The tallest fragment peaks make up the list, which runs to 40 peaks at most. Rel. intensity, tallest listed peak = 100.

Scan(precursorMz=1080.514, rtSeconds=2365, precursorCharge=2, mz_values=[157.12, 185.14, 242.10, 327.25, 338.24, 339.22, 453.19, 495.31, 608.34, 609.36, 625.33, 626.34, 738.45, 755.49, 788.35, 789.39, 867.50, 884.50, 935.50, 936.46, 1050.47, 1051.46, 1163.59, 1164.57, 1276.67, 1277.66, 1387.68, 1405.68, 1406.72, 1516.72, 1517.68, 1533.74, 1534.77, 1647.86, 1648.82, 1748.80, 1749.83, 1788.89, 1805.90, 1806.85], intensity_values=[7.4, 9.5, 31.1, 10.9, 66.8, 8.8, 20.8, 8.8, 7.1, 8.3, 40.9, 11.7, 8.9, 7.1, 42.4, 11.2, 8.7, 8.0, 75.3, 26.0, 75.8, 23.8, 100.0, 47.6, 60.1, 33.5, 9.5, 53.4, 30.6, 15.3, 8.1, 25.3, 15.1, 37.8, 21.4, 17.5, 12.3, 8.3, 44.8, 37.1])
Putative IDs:
1. ALGLGTNQEILDFYGDDYR, probability 99%
Mods: none
Matched intensity: 99%
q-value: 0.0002
Neutral mass: 2159.013 Da
Residues whose order the peaks leave open: A1-L2, G15-D16, Y18-R19
Assignments: 185.14 b2 | 242.10 b3 | 327.25 a4 | 338.24 y2 | 453.19 y3 | 495.31 b6-H2O | 608.34 y5-NH3 | 609.36 b7-H2O | 625.33 y5 | 626.34 y5 M+1 | 738.45 b8-NH3 | 755.49 b8 | 788.35 y6 | 789.39 y6 M+1 | 867.50 b9-NH3 | 884.50 b9 | 935.50 y7 | 936.46 y7 M+1 | 1050.47 y8 | 1051.46 y8 M+1 | 1163.59 y9 | 1164.57 y9 M+1 | 1276.67 y10 | 1277.66 y10 M+1 | 1387.68 y11-H2O | 1405.68 y11 | 1406.72 y11 M+1 | 1516.72 y12-NH3 | 1517.68 y12-NH3 M+1 | 1533.74 y12 | 1534.77 y12 M+1 | 1647.86 y13 | 1648.82 y13 M+1 | 1748.80 y14 | 1749.83 y14 M+1 | 1788.89 y15-NH3 | 1805.90 y15 | 1806.85 y15 M+1

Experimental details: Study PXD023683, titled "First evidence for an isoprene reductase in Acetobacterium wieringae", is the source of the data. Sample details: organism: enrichment culture (Acetobacterium wieringae and Comamonas sp.); material: cells; medium: H2/bicarbonate minimal medium; treatment: no isoprene; time: 10 days. Protease for the digest: trypsin. MS2 spectra: HCD, acquired on Orbitrap Fusion Lumos. Expect fragment mass errors of up to 0.5 m/z.